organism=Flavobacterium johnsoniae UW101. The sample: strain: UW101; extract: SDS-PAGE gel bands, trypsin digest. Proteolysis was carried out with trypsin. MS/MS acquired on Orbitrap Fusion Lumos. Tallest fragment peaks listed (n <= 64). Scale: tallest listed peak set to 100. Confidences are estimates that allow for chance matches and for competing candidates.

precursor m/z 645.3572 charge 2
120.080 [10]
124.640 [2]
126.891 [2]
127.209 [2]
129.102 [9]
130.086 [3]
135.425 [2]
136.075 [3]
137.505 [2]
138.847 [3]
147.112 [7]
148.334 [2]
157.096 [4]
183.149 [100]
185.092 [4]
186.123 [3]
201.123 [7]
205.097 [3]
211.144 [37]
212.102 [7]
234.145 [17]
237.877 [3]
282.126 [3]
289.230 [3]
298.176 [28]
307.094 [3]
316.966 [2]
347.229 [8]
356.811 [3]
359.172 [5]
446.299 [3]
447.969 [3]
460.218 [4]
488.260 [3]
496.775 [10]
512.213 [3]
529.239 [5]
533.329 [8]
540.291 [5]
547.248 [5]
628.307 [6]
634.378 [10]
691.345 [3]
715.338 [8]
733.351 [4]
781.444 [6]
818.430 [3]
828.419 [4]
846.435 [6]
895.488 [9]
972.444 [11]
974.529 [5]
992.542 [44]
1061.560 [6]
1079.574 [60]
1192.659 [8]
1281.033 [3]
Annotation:
  183.149 a(2)
  1079.574 y(10)
  992.542 y(9)
  211.144 b(2)
  298.176 b(3)
  234.145 y(2)
  120.080 immonium F
  634.378 y(6)
  496.775 y(9)(2+)
  895.488 y(8)
  129.102 y(1)-18
  347.229 y(3)
  1192.659 y(11)
  533.329 y(5)
  201.123 int IS
  147.112 y(1)
  212.102 int PN
  781.444 y(7)
  1061.560 y(10)-18
  540.291 y(10)(2+)
  359.172 int PNF
  547.248 int PNFTS
  974.529 y(9)-18
  185.092 int SP
  460.218 int PNFT
  157.096 int SP-28
  130.086 y(1)-17
  446.299 y(4)
  488.260 y(9)-17(2+)
Shortlist:
1. PISPNFTSVLSK (almost certain, 99%)
Modifications: none; Elemental formula: C59H96N14O18; Monoisotopic mass: 1288.7027 Da; Precursor error: -2.2 ppm; Explained intensity: 81%; Bond coverage: 11 of 11; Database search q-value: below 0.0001; Species: Flavobacterium johnsoniae; Observed mass: 1288.700 Da; Order not shown by the fragments: none